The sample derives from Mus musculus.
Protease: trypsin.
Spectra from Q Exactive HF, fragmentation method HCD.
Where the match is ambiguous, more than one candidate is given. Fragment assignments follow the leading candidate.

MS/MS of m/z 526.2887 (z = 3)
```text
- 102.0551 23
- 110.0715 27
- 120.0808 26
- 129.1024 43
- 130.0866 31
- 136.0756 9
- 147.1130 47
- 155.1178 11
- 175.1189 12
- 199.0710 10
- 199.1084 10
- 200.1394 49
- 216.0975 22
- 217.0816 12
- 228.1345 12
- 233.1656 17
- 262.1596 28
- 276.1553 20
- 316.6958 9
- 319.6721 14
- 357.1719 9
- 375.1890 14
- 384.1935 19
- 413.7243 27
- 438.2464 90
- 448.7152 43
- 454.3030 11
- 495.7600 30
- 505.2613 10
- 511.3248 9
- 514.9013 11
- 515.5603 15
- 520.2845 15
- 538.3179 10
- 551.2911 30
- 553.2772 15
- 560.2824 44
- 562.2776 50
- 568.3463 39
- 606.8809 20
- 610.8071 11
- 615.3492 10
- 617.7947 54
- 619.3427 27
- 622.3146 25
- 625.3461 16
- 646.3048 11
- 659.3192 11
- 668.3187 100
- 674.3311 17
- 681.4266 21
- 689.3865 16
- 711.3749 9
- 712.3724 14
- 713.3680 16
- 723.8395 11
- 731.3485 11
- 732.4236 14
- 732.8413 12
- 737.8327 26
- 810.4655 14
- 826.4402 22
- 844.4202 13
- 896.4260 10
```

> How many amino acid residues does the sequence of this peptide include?
Residue count: 15.

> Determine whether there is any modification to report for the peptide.
None to report.

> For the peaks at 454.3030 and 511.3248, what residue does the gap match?
The peaks are 57.0218 apart, matching glycine (G) with residue mass 57.0215.

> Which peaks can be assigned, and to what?
y(1) +K at 147.1130, y(4) +PPL at 454.3030, y(5) +G at 511.3248, y(6) +G at 568.3463, y(7) +L at 681.4266, y(8) +E at 810.4655, b(5)(2+) at 276.1553, b(6)(2+) +S at 319.6721, b(7)(2+) +E at 384.1935, b(8) +E at 896.4260, b(8)(2+) at 448.7152, b(9)(2+) +L at 505.2613, b(11)(2+) +GG at 562.2776, b(12)(2+) +P at 610.8071, y(1)-H2O at 129.1024, y(1)-NH3 at 130.0866, b(7)-H2O(2+) at 375.1890, b(11)-H2O(2+) at 553.2772, prec-H2O(3+) at 520.2845, internal LGG at 228.1345, E immonium at 102.0551, H immonium at 110.0715

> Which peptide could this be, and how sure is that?
#1 GSRLHSEELGGPPLK	near certain, 99%